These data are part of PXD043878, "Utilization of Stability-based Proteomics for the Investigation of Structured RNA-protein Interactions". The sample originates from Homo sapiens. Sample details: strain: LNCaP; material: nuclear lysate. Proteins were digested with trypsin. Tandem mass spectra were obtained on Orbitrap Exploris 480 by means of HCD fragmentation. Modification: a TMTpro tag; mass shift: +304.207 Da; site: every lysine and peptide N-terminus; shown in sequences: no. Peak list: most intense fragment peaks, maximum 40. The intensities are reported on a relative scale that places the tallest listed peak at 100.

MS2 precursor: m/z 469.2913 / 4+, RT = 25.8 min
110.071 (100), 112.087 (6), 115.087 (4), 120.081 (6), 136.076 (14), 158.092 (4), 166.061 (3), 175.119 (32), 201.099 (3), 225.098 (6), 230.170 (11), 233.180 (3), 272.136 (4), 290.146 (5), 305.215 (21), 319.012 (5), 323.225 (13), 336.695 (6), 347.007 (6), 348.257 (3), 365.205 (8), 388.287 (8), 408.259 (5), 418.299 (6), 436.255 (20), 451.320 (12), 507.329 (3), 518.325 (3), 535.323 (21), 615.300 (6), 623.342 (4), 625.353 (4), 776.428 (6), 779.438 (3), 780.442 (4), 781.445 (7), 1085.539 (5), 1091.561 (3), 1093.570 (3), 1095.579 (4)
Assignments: imm H (110.071) | imm Y (136.076) | tag ion (305.215) | b3 2+ (336.695) | b4 2+ (365.205) | a1 (408.259) | b1 (436.255) | y1 (451.320) | a2 (507.329) | b2 (535.323)
Candidate: MVHGVYKK (high, 99%)
Modified residues: only the fixed ones
Elemental formula: C68[13C]21H147N15[15N]6O19S
Bond coverage: 5 of 7